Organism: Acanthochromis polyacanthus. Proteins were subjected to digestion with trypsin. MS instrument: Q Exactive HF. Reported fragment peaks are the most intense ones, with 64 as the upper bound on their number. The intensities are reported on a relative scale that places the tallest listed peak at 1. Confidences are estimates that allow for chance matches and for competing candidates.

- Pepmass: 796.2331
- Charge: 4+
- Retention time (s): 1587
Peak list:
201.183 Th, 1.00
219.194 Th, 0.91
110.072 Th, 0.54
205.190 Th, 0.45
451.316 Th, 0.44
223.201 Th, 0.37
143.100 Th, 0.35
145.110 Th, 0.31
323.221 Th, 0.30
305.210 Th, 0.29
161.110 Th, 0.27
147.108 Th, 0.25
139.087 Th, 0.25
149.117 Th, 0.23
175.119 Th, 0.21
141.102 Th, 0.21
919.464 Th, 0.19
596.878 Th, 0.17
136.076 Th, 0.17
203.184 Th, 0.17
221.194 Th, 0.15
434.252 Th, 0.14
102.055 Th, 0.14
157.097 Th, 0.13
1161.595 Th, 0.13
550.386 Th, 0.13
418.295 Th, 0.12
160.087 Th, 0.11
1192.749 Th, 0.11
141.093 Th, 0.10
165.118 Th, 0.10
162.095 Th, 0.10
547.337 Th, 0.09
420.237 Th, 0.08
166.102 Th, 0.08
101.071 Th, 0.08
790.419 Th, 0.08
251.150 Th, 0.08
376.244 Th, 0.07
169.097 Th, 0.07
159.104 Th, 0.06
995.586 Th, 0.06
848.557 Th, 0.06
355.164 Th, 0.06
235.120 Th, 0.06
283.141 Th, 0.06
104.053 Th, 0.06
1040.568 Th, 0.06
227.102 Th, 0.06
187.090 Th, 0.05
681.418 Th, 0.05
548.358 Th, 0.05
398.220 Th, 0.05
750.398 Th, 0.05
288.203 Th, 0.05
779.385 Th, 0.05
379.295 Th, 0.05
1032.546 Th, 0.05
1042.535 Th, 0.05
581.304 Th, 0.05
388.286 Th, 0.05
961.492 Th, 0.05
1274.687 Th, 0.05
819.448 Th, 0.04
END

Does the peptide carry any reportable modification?
Yes, the following: an iTRAQ 8-plex tag on the N-terminus, an iTRAQ 8-plex tag on K13, an iTRAQ 8-plex tag on K17 and an iTRAQ 8-plex tag on K18.

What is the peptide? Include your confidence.
[iTRAQ8plex]-ELGGEEIEIVLAK[iTRAQ8plex]PPDK[iTRAQ8plex]K[iTRAQ8plex]
Match probability: 0.99

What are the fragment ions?
- y1, 451.316
- whole tag, 305.210
- b6, 919.464
- y5^2, 596.878
- b1, 434.252
- imm. E, 102.055
- b8, 1161.595
- y5, 1192.749
- b2, 547.337
- b5, 790.419
- b13^2, 995.586
- y7^2, 848.557
- y4^2, 548.358
- b7, 1032.546
- b9, 1274.687